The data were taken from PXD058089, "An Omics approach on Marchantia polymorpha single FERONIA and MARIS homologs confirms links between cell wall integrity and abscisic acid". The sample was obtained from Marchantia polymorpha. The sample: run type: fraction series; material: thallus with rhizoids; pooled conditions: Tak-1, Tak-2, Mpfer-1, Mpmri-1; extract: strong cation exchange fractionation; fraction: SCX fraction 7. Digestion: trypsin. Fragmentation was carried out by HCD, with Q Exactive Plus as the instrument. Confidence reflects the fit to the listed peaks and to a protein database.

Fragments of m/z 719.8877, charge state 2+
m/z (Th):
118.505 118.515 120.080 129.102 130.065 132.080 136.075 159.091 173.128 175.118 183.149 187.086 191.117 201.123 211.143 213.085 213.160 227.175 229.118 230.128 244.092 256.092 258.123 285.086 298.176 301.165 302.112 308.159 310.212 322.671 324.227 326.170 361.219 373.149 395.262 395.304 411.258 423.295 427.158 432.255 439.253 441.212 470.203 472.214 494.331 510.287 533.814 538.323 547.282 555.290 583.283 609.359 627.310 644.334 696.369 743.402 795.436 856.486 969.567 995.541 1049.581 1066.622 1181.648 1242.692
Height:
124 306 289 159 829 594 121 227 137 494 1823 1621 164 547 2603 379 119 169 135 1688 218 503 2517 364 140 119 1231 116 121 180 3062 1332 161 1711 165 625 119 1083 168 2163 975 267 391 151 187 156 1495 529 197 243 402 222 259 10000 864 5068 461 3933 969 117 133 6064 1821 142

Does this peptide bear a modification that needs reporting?
No, nothing to report.

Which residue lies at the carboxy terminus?
Arginine [R].

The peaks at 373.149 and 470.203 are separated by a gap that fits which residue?
With a residue mass of 97.053, proline (P) matches the gap of 97.054.

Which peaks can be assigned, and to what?
W immonium 159.09
y1 175.12
PL-28 internal 183.15
PL internal 211.14
DP internal 213.09
LV internal 213.16
LL internal 227.18
a2 230.13
b2 258.12
WD internal 302.11
LVP internal 310.21
y6^2 322.67
PLL internal 324.23
DPL internal 326.17
y3 361.22
b3 373.15
PLLV internal 423.30
y4 432.26
DPLL internal 439.25
b4 470.20
y10^2 533.81
y5 547.28
a5 555.29
b5 583.28
y6-17 627.31
y6 644.33
b6 696.37
y7 743.40
b7 795.44
y8 856.49
y9 969.57
y10 1066.62
y11 1181.65

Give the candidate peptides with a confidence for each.
1. AWDPLLVPDASVR (prob. 0.99)

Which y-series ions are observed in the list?
y1, y3, y4, y5, y6, y7, y8, y9, y10 and y11.

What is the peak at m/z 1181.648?
m/z 1181.648 is identified as y11, representing the last 11 residues (DPLLVPDASVR), charge 1+.